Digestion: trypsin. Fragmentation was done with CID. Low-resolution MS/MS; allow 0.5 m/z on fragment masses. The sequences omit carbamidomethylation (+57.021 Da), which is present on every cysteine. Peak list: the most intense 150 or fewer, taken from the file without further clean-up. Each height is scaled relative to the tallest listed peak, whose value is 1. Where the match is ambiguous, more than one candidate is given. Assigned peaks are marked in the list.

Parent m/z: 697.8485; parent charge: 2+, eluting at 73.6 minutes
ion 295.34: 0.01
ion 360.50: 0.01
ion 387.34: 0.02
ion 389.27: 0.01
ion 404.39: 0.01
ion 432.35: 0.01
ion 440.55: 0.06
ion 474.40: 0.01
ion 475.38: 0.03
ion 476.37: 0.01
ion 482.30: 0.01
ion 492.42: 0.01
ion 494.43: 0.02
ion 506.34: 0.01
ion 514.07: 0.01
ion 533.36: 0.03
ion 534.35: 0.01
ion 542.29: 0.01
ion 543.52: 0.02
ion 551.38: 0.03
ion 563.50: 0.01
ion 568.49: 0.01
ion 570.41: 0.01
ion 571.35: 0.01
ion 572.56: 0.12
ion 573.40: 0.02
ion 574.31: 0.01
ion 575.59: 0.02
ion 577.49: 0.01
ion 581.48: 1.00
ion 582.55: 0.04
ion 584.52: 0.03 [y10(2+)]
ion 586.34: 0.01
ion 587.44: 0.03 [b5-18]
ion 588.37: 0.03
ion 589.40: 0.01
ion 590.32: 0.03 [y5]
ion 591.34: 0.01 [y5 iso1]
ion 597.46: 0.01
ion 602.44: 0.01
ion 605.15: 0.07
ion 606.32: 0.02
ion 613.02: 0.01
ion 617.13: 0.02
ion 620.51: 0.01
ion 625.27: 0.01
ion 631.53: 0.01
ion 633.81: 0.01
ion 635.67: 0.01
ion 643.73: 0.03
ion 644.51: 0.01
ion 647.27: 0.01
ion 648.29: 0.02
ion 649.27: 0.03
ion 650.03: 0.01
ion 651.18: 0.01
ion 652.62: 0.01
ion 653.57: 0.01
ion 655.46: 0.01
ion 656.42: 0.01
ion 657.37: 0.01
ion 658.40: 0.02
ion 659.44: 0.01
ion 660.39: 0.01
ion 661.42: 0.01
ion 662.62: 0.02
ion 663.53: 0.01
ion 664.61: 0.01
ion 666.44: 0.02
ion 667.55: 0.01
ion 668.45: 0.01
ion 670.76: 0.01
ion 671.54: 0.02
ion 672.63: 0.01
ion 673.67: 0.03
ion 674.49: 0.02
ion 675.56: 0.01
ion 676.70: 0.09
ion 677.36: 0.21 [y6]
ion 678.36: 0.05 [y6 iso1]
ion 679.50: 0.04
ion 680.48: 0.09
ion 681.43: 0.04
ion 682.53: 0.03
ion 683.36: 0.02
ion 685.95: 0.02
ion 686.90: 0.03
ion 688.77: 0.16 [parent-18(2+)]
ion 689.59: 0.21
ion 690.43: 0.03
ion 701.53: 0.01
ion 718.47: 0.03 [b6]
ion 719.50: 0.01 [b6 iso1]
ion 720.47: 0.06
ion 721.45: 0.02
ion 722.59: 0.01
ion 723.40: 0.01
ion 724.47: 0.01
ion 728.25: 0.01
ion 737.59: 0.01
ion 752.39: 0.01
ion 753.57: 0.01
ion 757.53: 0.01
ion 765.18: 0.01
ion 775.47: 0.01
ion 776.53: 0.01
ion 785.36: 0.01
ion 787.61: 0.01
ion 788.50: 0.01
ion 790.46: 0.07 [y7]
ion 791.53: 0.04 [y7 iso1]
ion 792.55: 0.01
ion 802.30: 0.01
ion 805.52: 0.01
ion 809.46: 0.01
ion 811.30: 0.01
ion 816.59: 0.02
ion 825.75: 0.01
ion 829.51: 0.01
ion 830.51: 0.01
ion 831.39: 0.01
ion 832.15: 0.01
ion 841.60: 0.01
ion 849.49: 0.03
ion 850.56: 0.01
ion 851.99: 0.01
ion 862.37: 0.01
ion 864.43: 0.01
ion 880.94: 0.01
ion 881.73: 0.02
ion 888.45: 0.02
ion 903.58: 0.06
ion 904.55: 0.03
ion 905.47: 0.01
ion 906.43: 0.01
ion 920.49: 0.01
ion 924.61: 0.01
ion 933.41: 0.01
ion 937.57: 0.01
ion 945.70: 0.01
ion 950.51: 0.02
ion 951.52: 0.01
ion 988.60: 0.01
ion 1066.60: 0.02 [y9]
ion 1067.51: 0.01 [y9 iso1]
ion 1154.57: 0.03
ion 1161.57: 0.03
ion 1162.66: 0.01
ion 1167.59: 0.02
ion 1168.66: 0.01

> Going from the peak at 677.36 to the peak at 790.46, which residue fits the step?
The separation is 113.10, consistent with leucine or isoleucine (L/I) at residue mass 113.08.

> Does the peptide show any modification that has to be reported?
No modifications to list.

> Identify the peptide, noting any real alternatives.
LNTYLISDDQGR, 0.99

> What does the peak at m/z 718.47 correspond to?
Peak at m/z 718.47, assigned b6: the first 6 residues (LNTYLI), charge 1+.

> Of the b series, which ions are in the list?
b6.

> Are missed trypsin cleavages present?
Zero missed sites.

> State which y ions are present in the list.
y5, y6, y7, y9 and y10.